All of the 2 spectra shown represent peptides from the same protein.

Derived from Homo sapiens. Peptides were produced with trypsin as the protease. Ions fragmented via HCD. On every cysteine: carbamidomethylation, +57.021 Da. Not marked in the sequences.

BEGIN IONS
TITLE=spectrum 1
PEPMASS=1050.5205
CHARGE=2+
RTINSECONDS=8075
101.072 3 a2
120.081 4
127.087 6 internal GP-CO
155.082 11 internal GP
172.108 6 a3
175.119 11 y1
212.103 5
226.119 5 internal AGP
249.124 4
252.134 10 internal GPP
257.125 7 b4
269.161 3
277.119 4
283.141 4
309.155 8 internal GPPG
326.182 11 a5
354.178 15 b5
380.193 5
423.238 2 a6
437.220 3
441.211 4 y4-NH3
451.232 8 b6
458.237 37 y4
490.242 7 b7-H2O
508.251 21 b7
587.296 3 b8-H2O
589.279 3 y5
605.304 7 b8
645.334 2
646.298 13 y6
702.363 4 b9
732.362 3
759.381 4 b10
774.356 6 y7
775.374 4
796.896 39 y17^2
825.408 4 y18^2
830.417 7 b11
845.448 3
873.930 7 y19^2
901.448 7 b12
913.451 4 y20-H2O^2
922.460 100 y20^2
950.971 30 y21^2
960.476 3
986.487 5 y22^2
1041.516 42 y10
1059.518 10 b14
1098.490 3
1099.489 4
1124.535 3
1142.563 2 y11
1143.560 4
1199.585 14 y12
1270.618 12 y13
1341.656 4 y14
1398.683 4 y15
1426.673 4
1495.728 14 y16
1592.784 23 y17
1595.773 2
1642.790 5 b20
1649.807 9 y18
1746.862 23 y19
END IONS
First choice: GAAGPPGPPGAAGTPGLQGMPGER - 99%

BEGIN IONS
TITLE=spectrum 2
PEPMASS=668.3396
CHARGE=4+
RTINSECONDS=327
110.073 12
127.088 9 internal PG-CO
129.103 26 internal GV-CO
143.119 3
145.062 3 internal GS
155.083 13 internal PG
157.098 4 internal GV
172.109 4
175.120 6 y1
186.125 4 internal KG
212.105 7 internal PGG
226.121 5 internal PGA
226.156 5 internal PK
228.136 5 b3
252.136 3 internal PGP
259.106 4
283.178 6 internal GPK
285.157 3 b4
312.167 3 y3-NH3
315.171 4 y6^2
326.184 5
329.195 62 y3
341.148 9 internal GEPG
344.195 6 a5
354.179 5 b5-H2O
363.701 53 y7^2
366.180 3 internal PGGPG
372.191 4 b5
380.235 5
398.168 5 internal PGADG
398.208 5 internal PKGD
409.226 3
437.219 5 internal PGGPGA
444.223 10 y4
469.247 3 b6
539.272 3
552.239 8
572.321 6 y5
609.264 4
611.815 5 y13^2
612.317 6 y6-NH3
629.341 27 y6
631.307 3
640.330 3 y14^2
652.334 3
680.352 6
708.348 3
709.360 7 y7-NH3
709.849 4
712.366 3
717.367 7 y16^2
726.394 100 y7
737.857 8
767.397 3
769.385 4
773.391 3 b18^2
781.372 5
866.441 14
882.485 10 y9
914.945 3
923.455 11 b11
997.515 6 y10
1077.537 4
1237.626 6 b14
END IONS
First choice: GGLGSPGPKGDKGEPGGPGADGVPGKDGPR - 99%

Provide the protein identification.
Collagen alpha-1(III) chain (COL3A1, P02461).

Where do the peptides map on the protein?
GAAGPPGPPGAAGTPGLQGMPGER (708-731), GGLGSPGPKGDKGEPGGPGADGVPGKDGPR (732-761).

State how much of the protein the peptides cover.
In residues: 54 of 1466, or 4%.